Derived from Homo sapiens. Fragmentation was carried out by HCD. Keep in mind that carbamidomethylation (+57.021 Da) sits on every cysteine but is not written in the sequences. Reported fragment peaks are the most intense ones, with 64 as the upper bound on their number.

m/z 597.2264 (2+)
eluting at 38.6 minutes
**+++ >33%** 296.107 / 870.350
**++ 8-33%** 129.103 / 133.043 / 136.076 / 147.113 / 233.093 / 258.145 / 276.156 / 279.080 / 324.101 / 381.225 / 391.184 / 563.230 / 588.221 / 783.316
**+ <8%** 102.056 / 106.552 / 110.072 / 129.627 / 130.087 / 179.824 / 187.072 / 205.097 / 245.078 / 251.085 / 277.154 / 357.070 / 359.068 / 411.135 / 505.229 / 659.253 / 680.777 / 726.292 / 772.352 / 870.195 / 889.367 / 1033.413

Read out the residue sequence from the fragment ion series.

The precursor m/z of 597.2264 at charge 2+ translates to a neutral mass of 1192.438 Da.

In the y series, reading runs from the C-terminus and begins at water plus a proton (19.018):
y1 147.113: +128.095 = K
y2 276.156: +129.043 = E
y3 391.184: +115.028 = D
y5 563.230: +172.046 = a gap that fits D + G (order open)
y6 726.292: +163.062 = Y
y7 783.316: +57.024 = G
y8 870.350: +87.034 = S
y9 1033.413: +163.063 = Y
Last y ion to MH+: 160.03 = C(+57.02)

b series (read from the N-terminus; start 1.007, a proton):
b2 324.101: +323.094 = a gap that fits C(+57.02) + Y (order open)
b3 411.135: +87.034 = S

These singly charged ions give only part of the sequence: CYSGY(172.046 Da)DEK.

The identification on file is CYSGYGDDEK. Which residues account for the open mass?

GD weighs 172.048, for the gap of 172.046.
Whole peptide: calculated 1192.434 Da, measured 1192.438.

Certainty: almost certain
Matched peaks: a2 = 296.11 | y8 = 870.35 | y7 = 783.32 | y1 = 147.11 | y5 = 563.23 | imm. Y = 136.08 | y2-H2O = 258.15 | y2 = 276.16 | y1-H2O = 129.10 | a1 = 133.04 | p-H2O^2+ = 588.22 | b2 = 324.10 | y3 = 391.18 | b3 = 411.14 | y6 = 726.29 | y9 = 1033.41 | imm. E = 102.06 | y1-NH3 = 130.09 | int. DE = 245.08